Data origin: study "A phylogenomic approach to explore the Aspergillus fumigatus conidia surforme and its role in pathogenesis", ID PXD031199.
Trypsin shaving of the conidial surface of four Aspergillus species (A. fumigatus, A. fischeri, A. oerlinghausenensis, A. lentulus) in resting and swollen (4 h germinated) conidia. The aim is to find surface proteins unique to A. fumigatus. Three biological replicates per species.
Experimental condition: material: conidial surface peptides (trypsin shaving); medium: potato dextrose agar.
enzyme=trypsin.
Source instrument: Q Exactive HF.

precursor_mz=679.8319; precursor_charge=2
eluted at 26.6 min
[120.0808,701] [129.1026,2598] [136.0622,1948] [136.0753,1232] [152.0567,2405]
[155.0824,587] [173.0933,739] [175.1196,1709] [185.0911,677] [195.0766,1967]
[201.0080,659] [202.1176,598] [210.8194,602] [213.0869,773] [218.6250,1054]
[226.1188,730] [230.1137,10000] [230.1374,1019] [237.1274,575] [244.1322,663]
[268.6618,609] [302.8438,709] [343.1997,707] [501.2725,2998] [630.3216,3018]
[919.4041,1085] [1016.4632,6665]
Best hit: TQLPSSDEPQTR (prob. 99%)
Chemical formula: C55H91N17O23; Calculated monoisotopic mass: 1357.6474 Da; Mass error: +1.4 ppm; Matched intensity: 62%; Cleavages seen: 6 of 11; Order not shown by the fragments: T1-Q2, S5-D7, P9-T11
Fragment ions:
y1	175.1196
int PS	185.0911
a2	202.1176
b2-NH3	213.0869
int PQ	226.1188
b2	230.1137
b3	343.1997
y4	501.2725
y5	630.3216
y8	919.4041
y9	1016.4632